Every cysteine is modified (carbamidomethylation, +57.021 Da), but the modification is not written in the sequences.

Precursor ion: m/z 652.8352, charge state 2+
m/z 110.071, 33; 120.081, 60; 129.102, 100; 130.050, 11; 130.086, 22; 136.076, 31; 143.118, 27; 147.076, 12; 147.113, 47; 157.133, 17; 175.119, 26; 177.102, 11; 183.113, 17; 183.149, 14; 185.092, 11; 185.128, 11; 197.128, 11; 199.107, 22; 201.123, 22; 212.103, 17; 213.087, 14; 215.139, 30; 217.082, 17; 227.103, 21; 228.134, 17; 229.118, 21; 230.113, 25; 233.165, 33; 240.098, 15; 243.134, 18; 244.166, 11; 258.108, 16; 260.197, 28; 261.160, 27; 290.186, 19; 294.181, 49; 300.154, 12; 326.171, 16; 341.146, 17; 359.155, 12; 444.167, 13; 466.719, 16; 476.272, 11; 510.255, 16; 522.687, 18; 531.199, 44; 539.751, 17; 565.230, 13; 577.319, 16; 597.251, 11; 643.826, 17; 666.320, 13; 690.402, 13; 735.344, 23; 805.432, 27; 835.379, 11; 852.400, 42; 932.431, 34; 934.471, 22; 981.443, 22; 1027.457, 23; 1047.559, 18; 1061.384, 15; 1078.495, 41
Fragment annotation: y1 +K = 147.113, y2 +I = 260.197, y4 +TD = 476.272, y5 +T = 577.319, y6 +L = 690.402, y7 +D = 805.432, y8 +E = 934.471, y9 +L = 1047.559, b2 +QE = 258.108, y1-H2O = 129.102, y1-NH3 = 130.086, b2-H2O = 240.098, b5-H2O = 597.251, b9-H2O = 1027.457, a2 = 230.113, p-H2O++ = 643.826
Possible peptides:
* QELEDLTTDIK: very strong, 99%
Formula: C55H93N13O23
Cleavages seen: 8 of 10
Organism: Bos taurus
Observed mass: 1303.656 Da

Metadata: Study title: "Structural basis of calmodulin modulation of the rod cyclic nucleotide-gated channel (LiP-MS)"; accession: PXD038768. The sample was obtained from Bos taurus. The sample: material: rod outer segment membranes. The proteins underwent trypsin digestion. Peptides were fragmented with HCD and the spectra were recorded on Orbitrap Exploris 480.